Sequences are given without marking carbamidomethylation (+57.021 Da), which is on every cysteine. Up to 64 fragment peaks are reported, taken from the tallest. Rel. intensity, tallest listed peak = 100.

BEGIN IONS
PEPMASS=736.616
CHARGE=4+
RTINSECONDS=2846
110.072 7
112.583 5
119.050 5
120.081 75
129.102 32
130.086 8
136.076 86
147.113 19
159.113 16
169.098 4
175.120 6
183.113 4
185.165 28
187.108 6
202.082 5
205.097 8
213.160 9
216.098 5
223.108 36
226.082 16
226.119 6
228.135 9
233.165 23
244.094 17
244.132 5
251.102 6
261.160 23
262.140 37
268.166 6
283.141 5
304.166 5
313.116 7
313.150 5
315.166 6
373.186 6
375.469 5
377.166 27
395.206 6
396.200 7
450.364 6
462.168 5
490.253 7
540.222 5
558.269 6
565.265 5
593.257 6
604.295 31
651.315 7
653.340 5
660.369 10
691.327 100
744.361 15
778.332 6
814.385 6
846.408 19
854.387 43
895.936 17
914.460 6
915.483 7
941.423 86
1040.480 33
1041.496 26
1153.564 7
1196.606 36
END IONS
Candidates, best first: {"KEHYLSGVNESGSVFGVIVSYSNLDDK": 0.99}
Formula: C130H199N33O45
Calculated mass: 2942.4298 Da
Protein's organism: Homo sapiens
Neutral mass: 2942.435 Da
Fragment assignments: 147.113 = y1 +K | 262.140 = y2 +D | 377.166 = y3 +D | 490.253 = y4 +L | 604.295 = y5 +N | 691.327 = y6 +S | 854.387 = y7 +Y | 941.423 = y8 +S | 1040.480 = y9 +V | 1153.564 = y10 +I | 395.206 = b3 +KEH | 558.269 = b4 +Y | 651.315 = b12++ | 744.361 = b14++ +SV | 846.408 = b16++ +FG | 895.936 = b17++ +V | 129.102 = y1-H2O | 130.086 = y1-NH3 | 244.132 = y2-H2O | 653.340 = b5-H2O | 159.113 = internal SV-CO | 169.098 = internal SV-H2O | 185.165 = internal VI-CO | 187.108 = internal SV | 202.082 = internal SN | 205.097 = internal FG | 213.160 = internal VI | 216.098 = internal NE-CO | 223.108 = internal SY-CO | 226.082 = internal NE-H2O | 228.135 = internal NL | 244.094 = internal NE | 251.102 = internal SY | 304.166 = internal VFG | 315.166 = internal SNL | 110.072 = immonium H | 120.081 = immonium F | 136.076 = immonium Y

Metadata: Species sampled: Homo sapiens. The peptides come from proteins digested with trypsin. The technique used to fragment the peptides was HCD.